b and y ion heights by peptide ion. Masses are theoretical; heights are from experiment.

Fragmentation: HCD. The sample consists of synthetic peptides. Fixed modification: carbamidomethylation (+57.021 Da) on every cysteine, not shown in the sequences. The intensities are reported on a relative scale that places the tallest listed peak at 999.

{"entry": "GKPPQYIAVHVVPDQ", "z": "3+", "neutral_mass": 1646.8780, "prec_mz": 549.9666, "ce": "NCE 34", "data": [[147.076, 316, "y1"], [186.124, 388, "b2"], [254.648, 17, "b5 2+"], [262.103, 59, "y2"], [283.176, 102, "b3"], [359.156, 215, "y3"], [380.229, 9, "b4"], [392.721, 8, "b7 2+"], [477.774, 7, "b9 2+"], [489.274, 96, "y9 2+"], [508.288, 78, "b5"], [546.303, 999, "b10 2+"], [557.293, 8, "y5"], [595.838, 572, "b11 2+"], [645.372, 250, "b12 2+"], [671.351, 112, "b6"], [751.412, 74, "b14 2+"], [784.435, 26, "b7"], [855.472, 27, "b8"], [954.541, 216, "b9"], [977.541, 11, "y9"], [1091.600, 47, "b10"], [1190.668, 31, "b11"]]}

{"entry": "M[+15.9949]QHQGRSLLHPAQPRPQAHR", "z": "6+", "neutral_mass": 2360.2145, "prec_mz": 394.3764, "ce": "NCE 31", "data": [[156.593, 30, "y2 2+"], [175.119, 317, "y1"], [276.101, 34, "b2"], [304.667, 56, "y5 2+"], [312.178, 138, "y2"], [356.519, 52, "b9 3+"], [382.717, 63, "y6 2+"], [383.215, 107, "y3"], [386.548, 555, "y10 3+"], [421.190, 66, "b7 2+"], [431.244, 772, "y7 2+"], [458.235, 43, "b12 3+"], [477.732, 194, "b8 2+"], [495.273, 562, "y8 2+"], [530.792, 999, "y9 2+"], [534.274, 170, "b9 2+"], [579.318, 428, "y10 2+"], [602.804, 32, "b10 2+"], [608.326, 111, "y5"], [1067.542, 31, "b9"]]}

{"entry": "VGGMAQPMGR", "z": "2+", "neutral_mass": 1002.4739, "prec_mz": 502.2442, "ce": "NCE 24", "data": [[157.097, 121, "b2"], [175.119, 62, "y1"], [214.119, 146, "b3"], [232.140, 59, "y2"], [294.650, 15, "y5 2+"], [330.168, 28, "y6 2+"], [345.159, 89, "b4"], [395.689, 26, "y7 2+"], [416.196, 98, "b5"], [424.199, 25, "y8 2+"], [452.710, 77, "y9 2+"], [460.234, 999, "y4"], [544.255, 188, "b6"], [588.292, 393, "y5"], [659.329, 656, "y6"], [790.370, 70, "y7"], [847.391, 208, "y8"], [904.413, 386, "y9"]]}